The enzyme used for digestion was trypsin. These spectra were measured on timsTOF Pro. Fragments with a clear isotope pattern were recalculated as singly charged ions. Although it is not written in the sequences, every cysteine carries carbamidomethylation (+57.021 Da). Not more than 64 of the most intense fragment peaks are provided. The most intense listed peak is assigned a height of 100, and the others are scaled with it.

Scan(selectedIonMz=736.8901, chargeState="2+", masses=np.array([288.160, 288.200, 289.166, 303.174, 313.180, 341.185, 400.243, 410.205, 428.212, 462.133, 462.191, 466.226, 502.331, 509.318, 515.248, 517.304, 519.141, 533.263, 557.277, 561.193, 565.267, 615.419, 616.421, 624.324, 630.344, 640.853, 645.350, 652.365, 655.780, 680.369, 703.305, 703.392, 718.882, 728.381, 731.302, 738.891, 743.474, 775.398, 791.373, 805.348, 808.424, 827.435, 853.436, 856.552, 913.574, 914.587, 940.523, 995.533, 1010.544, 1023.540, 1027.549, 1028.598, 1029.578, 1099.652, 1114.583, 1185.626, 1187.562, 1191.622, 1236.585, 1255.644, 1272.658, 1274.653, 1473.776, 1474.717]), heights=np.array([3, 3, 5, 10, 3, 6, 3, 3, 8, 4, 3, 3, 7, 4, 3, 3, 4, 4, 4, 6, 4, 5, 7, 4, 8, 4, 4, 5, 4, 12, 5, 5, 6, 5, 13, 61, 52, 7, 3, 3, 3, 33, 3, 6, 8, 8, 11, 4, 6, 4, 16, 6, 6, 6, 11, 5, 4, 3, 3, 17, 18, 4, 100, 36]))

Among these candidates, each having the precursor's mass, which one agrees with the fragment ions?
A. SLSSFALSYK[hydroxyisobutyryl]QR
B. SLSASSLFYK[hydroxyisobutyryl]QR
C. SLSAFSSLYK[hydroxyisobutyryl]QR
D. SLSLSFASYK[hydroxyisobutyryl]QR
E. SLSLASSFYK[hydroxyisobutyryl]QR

The answer is B, SLSASSLFYK[hydroxyisobutyryl]QR. How many b and y ions does each candidate match? 6 for A, 11 for B, 7 for C, 6 for D and 7 for E.

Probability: 0.90
Ions assigned:
ion	m/z
b3	288.160
y2	303.174
b4-18	341.185
b5-18	428.212
b6-18	515.248
y3	517.304
b6	533.263
y4	680.369
p-17(2+)	728.381
b8-18	775.398
y5	827.435
y6	940.523
y7-17	1010.544
y7	1027.549
y8	1114.583
y9	1185.626
y10-17	1255.644
y10	1272.658